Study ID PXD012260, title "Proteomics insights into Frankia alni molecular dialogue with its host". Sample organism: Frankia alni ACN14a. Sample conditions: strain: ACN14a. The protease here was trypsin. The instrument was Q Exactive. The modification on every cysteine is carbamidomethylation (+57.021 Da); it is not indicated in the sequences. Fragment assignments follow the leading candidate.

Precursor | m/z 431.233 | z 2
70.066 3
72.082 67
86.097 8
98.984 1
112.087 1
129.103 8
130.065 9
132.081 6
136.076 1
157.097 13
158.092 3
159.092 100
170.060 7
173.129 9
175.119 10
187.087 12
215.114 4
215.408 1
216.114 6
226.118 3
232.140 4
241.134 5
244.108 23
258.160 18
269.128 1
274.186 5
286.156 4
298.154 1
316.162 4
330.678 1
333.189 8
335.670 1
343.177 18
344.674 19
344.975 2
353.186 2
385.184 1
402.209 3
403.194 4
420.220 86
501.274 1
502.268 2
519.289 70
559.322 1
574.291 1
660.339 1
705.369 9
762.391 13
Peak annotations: [(175.119, "y1"), (232.140, "y2"), (333.189, "y3"), (420.220, "y4"), (519.289, "y5"), (705.369, "y6"), (353.186, "y6++"), (762.391, "y7"), (157.097, "b2"), (343.177, "b3"), (158.092, "y1-NH3"), (215.114, "y2-NH3"), (316.162, "y3-NH3"), (402.209, "y4-H2O"), (403.194, "y4-NH3"), (501.274, "y5-H2O"), (502.268, "y5-NH3"), (344.674, "y6-NH3++"), (129.103, "a2"), (216.114, "internal-GW-CO"), (244.108, "internal-GW"), (258.160, "internal-WV-CO"), (286.156, "internal-WV"), (72.082, "immonium V"), (112.087, "immonium R-NH3"), (159.092, "immonium W")]
Likeliest peptide: VGWVSTGR
Reliability: firm
Formula: C38H60N12O11; Theoretical neutral mass: 860.4505 Da; Explained intensity: 86%; Bonds covered: 7 of 7; Protein match: Branched-chain amino acid ABC transporter, amino acid-binding protein (FRAAL3527, Q0RJZ0); Location: 84-91; Observed mass: 860.451 Da; Stretches of unproven order: none